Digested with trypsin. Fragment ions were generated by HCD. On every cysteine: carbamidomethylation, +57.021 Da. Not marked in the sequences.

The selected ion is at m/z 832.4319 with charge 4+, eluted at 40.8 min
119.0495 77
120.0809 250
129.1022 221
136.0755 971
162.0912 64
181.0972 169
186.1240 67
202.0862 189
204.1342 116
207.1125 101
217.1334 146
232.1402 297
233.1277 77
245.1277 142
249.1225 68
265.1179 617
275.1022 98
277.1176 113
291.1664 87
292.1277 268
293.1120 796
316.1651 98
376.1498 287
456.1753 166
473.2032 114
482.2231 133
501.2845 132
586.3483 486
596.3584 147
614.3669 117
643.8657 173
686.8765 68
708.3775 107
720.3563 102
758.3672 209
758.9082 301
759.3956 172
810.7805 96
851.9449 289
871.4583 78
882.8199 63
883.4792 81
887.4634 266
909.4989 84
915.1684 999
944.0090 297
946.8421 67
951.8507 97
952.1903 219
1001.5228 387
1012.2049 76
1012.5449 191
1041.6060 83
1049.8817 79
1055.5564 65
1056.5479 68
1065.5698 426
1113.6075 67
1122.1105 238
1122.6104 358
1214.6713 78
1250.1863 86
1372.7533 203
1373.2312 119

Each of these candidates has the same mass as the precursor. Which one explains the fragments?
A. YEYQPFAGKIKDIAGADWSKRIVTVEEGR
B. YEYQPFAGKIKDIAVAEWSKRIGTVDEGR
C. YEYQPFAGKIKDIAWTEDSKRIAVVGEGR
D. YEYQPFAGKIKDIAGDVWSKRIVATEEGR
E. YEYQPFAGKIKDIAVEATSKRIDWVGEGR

YEYQPFAGKIKDIAWTEDSKRIAVVGEGR, listed as C.

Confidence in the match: 99%
Marked peaks: 120.0809 Imm-F, 136.0755 Imm-Y, 181.0972 y3^2+, 186.1240 int. GK, 217.1334 int. PF-28, 232.1402 y2, 245.1277 int. PF, 265.1179 a2, 275.1022 b2-18, 292.1277 int. YQ, 293.1120 b2, 316.1651 int. PFA, 456.1753 b3, 501.2845 int. PFAGK, 586.3483 y11^2+, 614.3669 int. PFAGKI, 643.8657 y12^2+, 708.3775 y13^2+, 758.9082 y14^2+, 851.9449 y15^2+, 882.8199 y24^3+, 887.4634 y16^2+, 915.1684 y25^3+, 944.0090 y17^2+, 1001.5228 y18^2+, 1012.2049 y27^3+, 1012.5449 y27^3+ iso1, 1065.5698 y19^2+, 1113.6075 y20-17^2+, 1122.1105 y20^2+, 1122.6104 y20^2+ iso1, 1214.6713 y22^2+, 1250.1863 y23^2+